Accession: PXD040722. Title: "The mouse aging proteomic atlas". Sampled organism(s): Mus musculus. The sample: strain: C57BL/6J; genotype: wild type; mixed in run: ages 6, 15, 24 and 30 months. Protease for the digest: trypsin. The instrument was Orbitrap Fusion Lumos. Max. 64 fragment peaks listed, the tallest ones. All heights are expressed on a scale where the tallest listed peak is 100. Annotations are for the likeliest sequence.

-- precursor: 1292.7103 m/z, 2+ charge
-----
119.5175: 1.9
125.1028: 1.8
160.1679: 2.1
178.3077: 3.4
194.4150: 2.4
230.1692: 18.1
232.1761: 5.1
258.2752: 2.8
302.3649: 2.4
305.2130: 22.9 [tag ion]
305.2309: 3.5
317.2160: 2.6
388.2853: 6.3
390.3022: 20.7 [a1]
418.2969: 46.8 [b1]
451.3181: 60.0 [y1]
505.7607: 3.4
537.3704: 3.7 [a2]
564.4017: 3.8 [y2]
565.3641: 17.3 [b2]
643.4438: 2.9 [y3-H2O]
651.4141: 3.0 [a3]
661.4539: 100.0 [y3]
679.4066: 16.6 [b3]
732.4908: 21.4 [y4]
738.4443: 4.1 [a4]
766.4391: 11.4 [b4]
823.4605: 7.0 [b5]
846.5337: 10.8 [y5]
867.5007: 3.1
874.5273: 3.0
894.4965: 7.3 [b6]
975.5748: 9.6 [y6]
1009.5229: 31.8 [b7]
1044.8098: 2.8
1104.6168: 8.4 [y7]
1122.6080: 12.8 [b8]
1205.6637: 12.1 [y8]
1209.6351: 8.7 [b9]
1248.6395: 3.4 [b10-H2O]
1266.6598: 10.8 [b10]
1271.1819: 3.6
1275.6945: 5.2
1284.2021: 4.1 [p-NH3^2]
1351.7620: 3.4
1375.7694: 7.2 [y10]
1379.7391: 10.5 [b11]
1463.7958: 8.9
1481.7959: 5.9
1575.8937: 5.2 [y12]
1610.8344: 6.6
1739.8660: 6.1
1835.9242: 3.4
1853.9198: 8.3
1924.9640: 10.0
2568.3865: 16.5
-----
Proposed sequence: (tmtpro)-IFNSGADLSGITEENAPLK(tmtpro)
Chance of being right: 99%
Could also be: nothing close
Mods: a TMTpro tag on the N-terminus and a TMTpro tag on K19
Formula: C102[13C]14H188N24[15N]4O37
Error: +0.7 ppm
Share of listed intensity explained: 77%
Bond coverage: 18 of 18
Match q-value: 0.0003
From protein: Alpha-1-antitrypsin 1-5 (Serpina1e, Q00898)
Protein positions: 329-347